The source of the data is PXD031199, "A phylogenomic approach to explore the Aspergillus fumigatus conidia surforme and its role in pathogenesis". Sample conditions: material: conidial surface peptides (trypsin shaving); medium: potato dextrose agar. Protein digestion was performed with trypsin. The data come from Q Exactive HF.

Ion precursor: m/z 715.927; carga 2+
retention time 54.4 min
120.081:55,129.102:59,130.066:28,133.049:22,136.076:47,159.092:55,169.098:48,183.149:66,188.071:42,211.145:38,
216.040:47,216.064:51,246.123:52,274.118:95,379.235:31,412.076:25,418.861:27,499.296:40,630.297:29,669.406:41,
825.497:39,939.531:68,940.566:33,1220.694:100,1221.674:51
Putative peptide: LPPALNGVAVPLNR
Confidence: 90%
PTMs: none; Formula: C65H111N19O17; Calculated mass: 1429.8405 Da; Explained intensity: 27%; Observed mass: 1429.839 Da
Fragment matches: 499.296 [y4], 669.406 [y6], 825.497 [y8], 939.531 [y9], 211.145 [b2], 379.235 [b4], 183.149 [a2]